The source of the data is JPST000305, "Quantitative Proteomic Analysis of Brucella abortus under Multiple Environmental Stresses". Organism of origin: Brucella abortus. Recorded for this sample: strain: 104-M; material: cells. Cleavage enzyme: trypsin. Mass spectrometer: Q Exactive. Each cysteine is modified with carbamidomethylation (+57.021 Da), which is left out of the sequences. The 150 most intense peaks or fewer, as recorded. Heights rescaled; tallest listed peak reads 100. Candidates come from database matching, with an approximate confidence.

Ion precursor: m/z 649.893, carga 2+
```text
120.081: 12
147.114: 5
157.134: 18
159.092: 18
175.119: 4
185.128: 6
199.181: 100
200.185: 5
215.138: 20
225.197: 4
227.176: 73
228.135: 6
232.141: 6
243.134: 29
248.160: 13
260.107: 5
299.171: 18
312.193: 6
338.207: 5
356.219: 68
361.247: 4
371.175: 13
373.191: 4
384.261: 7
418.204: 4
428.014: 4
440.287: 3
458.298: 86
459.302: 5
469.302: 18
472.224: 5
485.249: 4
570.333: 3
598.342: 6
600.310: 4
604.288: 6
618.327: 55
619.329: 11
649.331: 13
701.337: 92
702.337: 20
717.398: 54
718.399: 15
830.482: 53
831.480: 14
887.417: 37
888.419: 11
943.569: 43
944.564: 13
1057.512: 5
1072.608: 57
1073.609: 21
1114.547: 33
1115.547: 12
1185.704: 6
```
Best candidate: LLELLVCPLTK 0.99
PTMs: only the fixed ones
Calculated monoisotopic mass: 1297.7679 Da
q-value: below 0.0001
Protein: UPF0434 protein BruAb2_0341 (BruAb2_0341, Q579B2)
Location: 14-24
Observed mass: 1297.771 Da
Stretches of unproven order: none
Interpreted peaks: 147.114 is y1; 199.181 is a2; 200.185 is a2 iso1; 215.138 is internal LT; 227.176 is b2; 243.134 is internal LE; 248.160 is y2; 260.107 is internal VC; 312.193 is internal PLT; 338.207 is b3-H2O; 356.219 is b3; 361.247 is y3; 371.175 is internal CPL; 373.191 is internal LVC; 440.287 is y4-H2O; 458.298 is y4; 459.302 is y4 iso1; 469.302 is b4; 472.224 is internal CPLT; 618.327 is y5; 619.329 is y5 iso1; 717.398 is y6; 718.399 is y6 iso1; 830.482 is y7; 831.480 is y7 iso1; 943.569 is y8; 1072.608 is y9; 1073.609 is y9 iso1; 1185.704 is y10
Probably co-isolated: ALGGLWPWGEGR, 2+, precursor 649.84. Ions: 175.119 is y1; 185.128 is b2; 232.141 is y2; 299.171 is b4; 418.204 is y4; 604.288 is y5; 701.337 is y6; 887.417 is y7; 1114.547 is y10